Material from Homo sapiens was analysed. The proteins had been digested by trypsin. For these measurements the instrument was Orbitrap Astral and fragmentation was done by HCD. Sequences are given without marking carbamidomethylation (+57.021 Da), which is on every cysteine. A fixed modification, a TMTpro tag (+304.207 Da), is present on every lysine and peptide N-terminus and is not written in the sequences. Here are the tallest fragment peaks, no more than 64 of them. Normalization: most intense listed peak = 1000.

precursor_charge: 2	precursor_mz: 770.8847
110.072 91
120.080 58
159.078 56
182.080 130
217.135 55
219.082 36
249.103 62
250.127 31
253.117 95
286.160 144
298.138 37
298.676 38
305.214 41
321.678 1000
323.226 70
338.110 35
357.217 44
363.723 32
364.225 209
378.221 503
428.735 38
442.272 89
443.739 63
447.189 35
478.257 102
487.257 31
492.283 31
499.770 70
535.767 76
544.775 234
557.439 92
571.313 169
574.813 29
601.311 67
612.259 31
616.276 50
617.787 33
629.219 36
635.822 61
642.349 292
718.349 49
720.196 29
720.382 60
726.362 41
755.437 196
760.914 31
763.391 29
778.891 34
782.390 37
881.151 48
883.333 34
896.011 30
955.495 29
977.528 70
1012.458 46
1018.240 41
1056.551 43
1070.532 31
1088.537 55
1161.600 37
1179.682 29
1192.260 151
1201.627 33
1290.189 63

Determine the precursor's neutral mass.
1539.755 Da; that is (m/z − 1.00728) times 2.

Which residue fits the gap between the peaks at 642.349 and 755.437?
The step is 113.088; leucine or isoleucine (L/I) has residue mass 113.084 and matches it.

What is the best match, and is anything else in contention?
HEALMSDLSAY, probability 99%

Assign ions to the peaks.
immonium H at 110.07, y1 at 182.08, y2 at 253.12, tag ion at 305.21, b1 at 442.27, b5^2+ at 443.74, internal LMSD at 447.19, b6-18^2+ at 478.26, b6^2+ at 487.26, b7-18^2+ at 535.77, b7^2+ at 544.78, b2 at 571.31, b8^2+ at 601.31, b9-18^2+ at 635.82, b3 at 642.35, b4 at 755.44, b6-18 at 955.50, b7-18 at 1070.53, b7 at 1088.54, b8 at 1201.63